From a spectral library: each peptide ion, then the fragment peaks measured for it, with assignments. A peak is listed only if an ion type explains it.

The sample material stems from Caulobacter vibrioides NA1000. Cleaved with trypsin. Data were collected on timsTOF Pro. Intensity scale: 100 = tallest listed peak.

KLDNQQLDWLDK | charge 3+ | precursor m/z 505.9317
262.135 21 y2; 357.213 29 b3; 375.223 44 y3; 415.195 28 int LDW; 581.302 21 b5-H2O;
582.288 34 b5-NH3; 676.332 100 y5; 710.353 25 b6-NH3; 727.375 56 b6; 789.404 73 y6;
840.450 17 b7; 917.471 15 y7
Estimated confidence: 99%

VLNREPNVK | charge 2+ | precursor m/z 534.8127
457.278 11 y4; 476.767 3 y8-NH3++; 483.310 6 b4; 526.298 3 p-NH3++; 584.351 7 a5;
612.337 9 b5; 795.448 9 a7; 823.438 43 b7; 839.448 4 y7-NH3; 856.480 3 y7;
894.513 6 a8; 922.507 14 b8; 952.517 5 y8-NH3; 969.552 12 y8; 1068.618 100 p
Estimated confidence: 99%

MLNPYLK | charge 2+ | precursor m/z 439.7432
245.132 5 b2; 260.198 14 y2; 374.208 8 int PYL; 375.165 20 int NPY; 423.265 5 y3;
488.254 13 int LNPY; 520.314 59 y4; 617.325 34 y5-NH3; 634.359 100 y5; 747.445 42 y6
Estimated confidence: 99%

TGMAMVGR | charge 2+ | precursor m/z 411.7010
203.085 4 int MA; 232.138 1 y2; 314.182 10 y3-NH3; 331.209 5 y3; 445.218 3 y4-NH3;
462.251 29 y4; 533.286 100 y5; 664.325 16 y6; 721.353 32 y7
Estimated confidence: 99%

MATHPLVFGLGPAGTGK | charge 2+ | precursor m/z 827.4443
413.199 2 a4; 423.180 4 b4-H2O; 441.192 11 b4; 530.292 3 y6; 587.322 5 y7;
651.331 3 b6; 666.873 1 y14-H2O++; 675.361 1 b14++; 700.403 1 y8; 750.386 1 b7;
757.420 2 y9; 897.465 1 b8; 904.491 3 y10; 1213.690 12 y13; 1350.767 2 y14;
1653.880 100 p
Estimated confidence: 99%